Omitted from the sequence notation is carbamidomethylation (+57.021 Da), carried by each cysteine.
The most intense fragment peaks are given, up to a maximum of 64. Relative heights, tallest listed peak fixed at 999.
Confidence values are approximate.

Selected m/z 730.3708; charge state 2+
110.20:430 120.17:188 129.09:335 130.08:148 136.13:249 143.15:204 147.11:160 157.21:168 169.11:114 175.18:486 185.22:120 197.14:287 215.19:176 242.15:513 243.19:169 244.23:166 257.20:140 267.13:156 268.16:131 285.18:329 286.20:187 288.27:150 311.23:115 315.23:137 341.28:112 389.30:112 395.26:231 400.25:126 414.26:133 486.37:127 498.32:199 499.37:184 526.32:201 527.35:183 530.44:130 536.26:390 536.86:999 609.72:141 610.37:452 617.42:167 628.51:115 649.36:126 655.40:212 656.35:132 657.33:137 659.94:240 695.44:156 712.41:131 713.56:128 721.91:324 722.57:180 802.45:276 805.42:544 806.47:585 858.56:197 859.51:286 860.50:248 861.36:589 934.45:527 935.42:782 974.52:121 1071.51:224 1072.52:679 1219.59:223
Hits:
- AAVFHEGMSIIER (prob. 99%)
Chemical formula: C64H102N18O19S; Calculated monoisotopic mass: 1458.7289 Da; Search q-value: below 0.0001; Residues whose order the peaks leave open: I10-E12
Fragment annotation:
110.20,imm(H)
120.17,imm(F)
143.15,b2
157.21,y1-H2O
175.18,y1
242.15,b3
389.30,b4
400.25,y3-NH3
498.32,a5
526.32,b5
530.44,y4
536.26,y9++
609.72,y10++
617.42,y5
655.40,b6
712.41,b7
805.42,y7
934.45,y8
1071.51,y9

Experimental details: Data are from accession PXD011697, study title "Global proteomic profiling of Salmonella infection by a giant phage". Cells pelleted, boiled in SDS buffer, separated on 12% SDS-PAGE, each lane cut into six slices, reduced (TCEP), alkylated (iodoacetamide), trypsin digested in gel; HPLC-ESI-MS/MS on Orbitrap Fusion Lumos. Conditions of this sample: organism: Salmonella enterica serovar Typhimurium; material: cells; medium: M9CA medium with glucose. The digesting enzyme was trypsin. Recorded on Orbitrap Fusion Lumos. MS2 resolution: low (0.5 m/z tolerance).